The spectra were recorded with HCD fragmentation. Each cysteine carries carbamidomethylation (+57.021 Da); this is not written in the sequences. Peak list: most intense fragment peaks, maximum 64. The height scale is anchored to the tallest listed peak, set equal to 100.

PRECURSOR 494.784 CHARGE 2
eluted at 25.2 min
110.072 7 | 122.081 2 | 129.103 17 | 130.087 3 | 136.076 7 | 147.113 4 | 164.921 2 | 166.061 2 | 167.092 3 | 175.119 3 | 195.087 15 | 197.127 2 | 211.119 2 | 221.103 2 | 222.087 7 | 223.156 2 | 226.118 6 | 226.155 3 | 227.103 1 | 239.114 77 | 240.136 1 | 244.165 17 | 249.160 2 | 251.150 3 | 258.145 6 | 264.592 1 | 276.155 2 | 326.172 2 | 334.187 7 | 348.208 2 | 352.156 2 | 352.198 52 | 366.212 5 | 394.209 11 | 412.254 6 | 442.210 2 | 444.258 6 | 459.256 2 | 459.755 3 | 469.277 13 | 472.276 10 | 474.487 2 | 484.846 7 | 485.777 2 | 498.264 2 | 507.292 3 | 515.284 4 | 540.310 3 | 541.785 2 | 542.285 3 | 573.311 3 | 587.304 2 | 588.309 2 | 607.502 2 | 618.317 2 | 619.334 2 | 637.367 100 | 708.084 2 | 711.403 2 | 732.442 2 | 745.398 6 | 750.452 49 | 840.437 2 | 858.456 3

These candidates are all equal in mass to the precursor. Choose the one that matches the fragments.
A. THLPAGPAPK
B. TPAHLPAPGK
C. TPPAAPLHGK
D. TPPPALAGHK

It is A, THLPAGPAPK. Number of matched b and y ions: 11 for A, 3 for B, 2 for C and 2 for D.

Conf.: near certain
Labelled peaks:
- 147.113: y1
- 244.165: y2
- 412.254: y4
- 469.277: y5
- 540.310: y6
- 637.367: y7
- 750.452: y8
- 444.258: y9 2+
- 239.114: b2
- 352.198: b3
- 745.398: b8
- 129.103: y1-H2O
- 130.087: y1-NH3
- 226.155: y2-H2O
- 221.103: b2-H2O
- 334.187: b3-H2O
- 211.119: a2
- 485.777: prec-H2O 2+
- 223.156: int(HL-CO)
- 226.118: int(PAG)
- 251.150: int(HL)
- 394.209: int(PAGPA)
- 110.072: Imm-H